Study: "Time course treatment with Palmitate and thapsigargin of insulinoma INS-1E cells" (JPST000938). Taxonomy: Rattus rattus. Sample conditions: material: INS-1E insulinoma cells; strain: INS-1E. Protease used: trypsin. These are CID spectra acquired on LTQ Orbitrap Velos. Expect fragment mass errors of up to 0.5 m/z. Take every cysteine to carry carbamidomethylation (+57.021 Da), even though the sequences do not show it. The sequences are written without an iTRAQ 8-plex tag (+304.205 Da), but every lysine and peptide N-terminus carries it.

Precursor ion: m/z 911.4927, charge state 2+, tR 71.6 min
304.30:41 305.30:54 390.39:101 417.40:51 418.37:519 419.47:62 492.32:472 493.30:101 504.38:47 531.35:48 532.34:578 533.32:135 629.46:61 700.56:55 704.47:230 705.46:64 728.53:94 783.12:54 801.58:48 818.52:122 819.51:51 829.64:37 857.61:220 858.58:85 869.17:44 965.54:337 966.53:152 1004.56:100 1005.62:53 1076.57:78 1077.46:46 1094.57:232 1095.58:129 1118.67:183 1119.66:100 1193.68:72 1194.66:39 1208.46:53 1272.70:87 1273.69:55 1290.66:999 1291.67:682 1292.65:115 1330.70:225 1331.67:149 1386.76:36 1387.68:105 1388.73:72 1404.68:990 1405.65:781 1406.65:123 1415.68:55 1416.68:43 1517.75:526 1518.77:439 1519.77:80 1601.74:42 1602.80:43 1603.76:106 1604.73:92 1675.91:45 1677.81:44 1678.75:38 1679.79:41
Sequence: INPVEFNPDFVAR [confident, 99%]
Chemical formula: C77[13C]7H128N21[15N]O23 | Precursor mass error: -1.1 ppm | Intensity explained: 79% | Bond coverage: 8 of 12 | Observed mass: 1820.971 Da | Residues the ladder does not order: P8-D9, F10-R13
Ions assigned:
| m/z | ion |
|---|---|
| 390.39 | a1 |
| 418.37 | b1 |
| 419.47 | b1 13C |
| 492.32 | y4 |
| 493.30 | y4 13C |
| 504.38 | a2 |
| 532.34 | b2 |
| 533.32 | b2 13C |
| 629.46 | b3 |
| 700.56 | a4 |
| 704.47 | y6 |
| 705.46 | y6 13C |
| 728.53 | b4 |
| 801.58 | y7-NH3 |
| 818.52 | y7 |
| 819.51 | y7 13C |
| 829.64 | a5 |
| 857.61 | b5 |
| 858.58 | b5 13C |
| 965.54 | y8 |
| 966.53 | y8 13C |
| 1004.56 | b6 |
| 1005.62 | b6 13C |
| 1076.57 | y9-H2O |
| 1094.57 | y9 |
| 1095.58 | y9 13C |
| 1118.67 | b7 |
| 1119.66 | b7 13C |
| 1193.68 | y10 |
| 1194.66 | y10 13C |
| 1272.70 | y11-H2O |
| 1290.66 | y11 |
| 1291.67 | y11 13C |
| 1330.70 | b9 |
| 1331.67 | b9 13C |
| 1386.76 | y12-H2O |
| 1387.68 | y12-NH3 |
| 1388.73 | y12-NH3 13C |
| 1404.68 | y12 |
| 1405.65 | y12 13C |